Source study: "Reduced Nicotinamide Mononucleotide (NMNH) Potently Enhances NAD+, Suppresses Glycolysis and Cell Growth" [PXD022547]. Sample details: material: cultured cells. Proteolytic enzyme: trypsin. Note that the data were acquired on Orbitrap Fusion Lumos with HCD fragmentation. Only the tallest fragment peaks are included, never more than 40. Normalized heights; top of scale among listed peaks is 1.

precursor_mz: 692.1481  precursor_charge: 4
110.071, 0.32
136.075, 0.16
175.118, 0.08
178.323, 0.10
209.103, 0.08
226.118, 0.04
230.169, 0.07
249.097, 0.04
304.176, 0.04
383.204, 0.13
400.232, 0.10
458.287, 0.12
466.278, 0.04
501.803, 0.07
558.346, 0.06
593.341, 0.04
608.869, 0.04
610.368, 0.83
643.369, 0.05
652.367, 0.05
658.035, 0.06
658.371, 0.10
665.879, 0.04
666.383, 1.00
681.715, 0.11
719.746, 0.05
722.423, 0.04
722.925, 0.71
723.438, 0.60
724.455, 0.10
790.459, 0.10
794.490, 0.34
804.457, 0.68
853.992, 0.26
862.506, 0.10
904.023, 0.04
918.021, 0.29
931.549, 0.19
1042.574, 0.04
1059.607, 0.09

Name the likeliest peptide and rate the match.
(tmt)-VNK(tmt)DSLTDLYVQHAIPLPQR
Probability: 0.99

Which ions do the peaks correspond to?
666.383 [b8 2+] | 610.368 [y5] | 722.925 [b9 2+] | 804.457 [b10 2+] | 794.490 [y7] | 110.071 [Imm-H] | 918.021 [b12 2+] | 853.992 [b11 2+] | 931.549 [y8] | 136.075 [Imm-Y] | 383.204 [y3-NH3] | 458.287 [b4 2+] | 681.715 [b14 3+] | 658.371 [b13 3+ M+1] | 400.232 [y3] | 1059.607 [y9] | 175.118 [y1] | 209.103 [internal HA] | 501.803 [b5 2+] | 230.169 [whole tag] | 658.035 [b13 3+] | 558.346 [b6 2+] | 608.869 [b7 2+] | 226.118 [internal PQ] | 593.341 [y5-NH3] | 466.278 [y8 2+] | 1042.574 [y9-NH3]

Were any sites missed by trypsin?
1, C-terminal to K3.